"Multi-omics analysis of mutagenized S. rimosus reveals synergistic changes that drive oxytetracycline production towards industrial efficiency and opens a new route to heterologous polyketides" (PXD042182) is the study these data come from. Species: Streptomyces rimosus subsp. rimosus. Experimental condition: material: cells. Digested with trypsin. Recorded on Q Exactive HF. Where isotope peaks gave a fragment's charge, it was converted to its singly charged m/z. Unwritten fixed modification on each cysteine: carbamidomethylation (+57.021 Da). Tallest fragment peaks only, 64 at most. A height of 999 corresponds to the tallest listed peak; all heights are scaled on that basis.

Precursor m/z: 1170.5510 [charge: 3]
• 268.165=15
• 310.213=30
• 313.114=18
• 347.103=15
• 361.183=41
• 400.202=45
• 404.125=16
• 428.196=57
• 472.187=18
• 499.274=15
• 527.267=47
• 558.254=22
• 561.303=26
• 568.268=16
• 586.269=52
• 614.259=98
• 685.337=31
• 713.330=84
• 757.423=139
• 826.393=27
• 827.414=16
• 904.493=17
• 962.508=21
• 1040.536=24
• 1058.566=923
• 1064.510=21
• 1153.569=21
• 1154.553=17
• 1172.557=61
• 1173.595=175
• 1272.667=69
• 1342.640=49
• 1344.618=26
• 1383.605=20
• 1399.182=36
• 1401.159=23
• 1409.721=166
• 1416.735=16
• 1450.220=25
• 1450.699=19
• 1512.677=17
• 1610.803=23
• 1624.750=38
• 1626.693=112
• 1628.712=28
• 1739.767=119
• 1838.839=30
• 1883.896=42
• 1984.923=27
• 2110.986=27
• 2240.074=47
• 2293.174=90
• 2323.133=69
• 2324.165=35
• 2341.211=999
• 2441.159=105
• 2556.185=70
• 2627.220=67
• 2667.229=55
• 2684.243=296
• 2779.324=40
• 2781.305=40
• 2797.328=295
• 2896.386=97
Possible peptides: {"ADCGPIVLGADSNIQDNCTVHVDPGFPVTVGER": "secure, 99%"}
Elemental formula: C148H233N43O52S2
Error: -1.1 ppm
Share of listed intensity explained: 58%
Backbone bonds with an ion: 18 of 32
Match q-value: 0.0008
Species: Streptomyces rimosus
Precursor neutral mass: 3508.631 Da
Order taken from the database: A1-C3, P5-I6, S12-N13, I14-D16, N17-V20, P24-G25, P27-V28, T29-V30, G31-R33
Annotated peaks:
• 268.165=15 <internal GPI>
• 310.213=30 <internal PIV>
• 313.114=18 <none>
• 347.103=15 <b3>
• 361.183=41 <y3>
• 400.202=45 <none>
• 404.125=16 <b4>
• 428.196=57 <internal CGPI>
• 472.187=18 <none>
• 499.274=15 <none>
• 527.267=47 <none>
• 558.254=22 <none>
• 561.303=26 <y5>
• 568.268=16 <none>
• 586.269=52 <a6>
• 614.259=98 <b6>
• 685.337=31 <a7>
• 713.330=84 <b7>
• 757.423=139 <y7>
• 826.393=27 <none>
• 827.414=16 <none>
• 904.493=17 <y8>
• 962.508=21 <none>
• 1040.536=24 <none>
• 1058.566=923 <y10>
• 1064.510=21 <none>
• 1153.569=21 <none>
• 1154.553=17 <none>
• 1172.557=61 <none>
• 1173.595=175 <y11>
• 1272.667=69 <y12>
• 1342.640=49 <none>
• 1344.618=26 <none>
• 1383.605=20 <none>
• 1399.182=36 <none>
• 1401.159=23 <none>
• 1409.721=166 <y13>
• 1416.735=16 <none>
• 1450.220=25 <none>
• 1450.699=19 <none>
• 1512.677=17 <none>
• 1610.803=23 <none>
• 1624.750=38 <none>
• 1626.693=112 <none>
• 1628.712=28 <none>
• 1739.767=119 <none>
• 1838.839=30 <none>
• 1883.896=42 <y17>
• 1984.923=27 <none>
• 2110.986=27 <none>
• 2240.074=47 <y20>
• 2293.174=90 <none>
• 2323.133=69 <none>
• 2324.165=35 <none>
• 2341.211=999 <none>
• 2441.159=105 <y22>
• 2556.185=70 <y23>
• 2627.220=67 <y24>
• 2667.229=55 <y25-17>
• 2684.243=296 <y25>
• 2779.324=40 <y26-18>
• 2781.305=40 <none>
• 2797.328=295 <y26>
• 2896.386=97 <y27>